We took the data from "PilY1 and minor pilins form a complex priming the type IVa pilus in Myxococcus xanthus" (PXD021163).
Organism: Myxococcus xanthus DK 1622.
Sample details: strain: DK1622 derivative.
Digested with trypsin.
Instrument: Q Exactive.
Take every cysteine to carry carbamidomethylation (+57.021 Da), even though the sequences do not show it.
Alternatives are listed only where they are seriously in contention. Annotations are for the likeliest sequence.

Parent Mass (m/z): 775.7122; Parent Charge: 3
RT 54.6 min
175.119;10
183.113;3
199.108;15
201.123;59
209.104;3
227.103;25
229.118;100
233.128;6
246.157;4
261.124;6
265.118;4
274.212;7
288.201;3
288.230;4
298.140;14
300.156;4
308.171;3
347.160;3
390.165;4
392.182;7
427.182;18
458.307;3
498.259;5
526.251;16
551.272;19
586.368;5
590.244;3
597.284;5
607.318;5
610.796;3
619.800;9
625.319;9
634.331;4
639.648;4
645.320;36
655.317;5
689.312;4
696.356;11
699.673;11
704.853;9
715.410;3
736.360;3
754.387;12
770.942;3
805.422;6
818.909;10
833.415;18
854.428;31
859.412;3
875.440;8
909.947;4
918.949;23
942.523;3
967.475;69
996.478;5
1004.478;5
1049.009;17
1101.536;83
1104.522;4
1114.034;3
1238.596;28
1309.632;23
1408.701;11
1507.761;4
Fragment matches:
175.119  y1
288.201  y2
458.307  y4
586.368  y5
715.410  y6
875.440  y7
1004.478  y8
1101.536  y9
551.272  y9^2
1238.596  y10
619.800  y10^2
1309.632  y11
655.317  y11^2
1408.701  y12
704.853  y12^2
1507.761  y13
754.387  y13^2
818.909  y14^2
854.428  y15^2
918.949  y16^2
967.475  y17^2
645.320  y17^3
1049.009  y18^2
699.673  y18^3
229.118  b2
392.182  b3
689.312  b6
610.796  y10-H2O^2
909.947  y16-H2O^2
1104.522  y19-H2O^2
201.123  a2
199.108  int. PE-CO
209.104  int. AH
227.103  int. PE
233.128  int. YP-CO
261.124  int. YP
298.140  int. PEA
300.156  int. AEV
308.171  int. VAH
390.165  int. EYP
427.182  int. PEAE
526.251  int. PEAEV
625.319  int. PEAEVV
Sequence: VEYPEAEVVAHPECEQAVLR
Chance of being right: 99%
Chemical formula: C101H157N27O34S; Calculated mass: 2324.1107 Da; Mass error: +1.8 ppm; Share of listed intensity explained: 88%; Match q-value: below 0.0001; From protein: Quinolinate synthase (nadA, Q1D951); Position in protein: 189-208; Taxon: Myxococcus xanthus; Measured neutral mass: 2324.115 Da; Residues the ladder does not order: V1-E2, A17-V18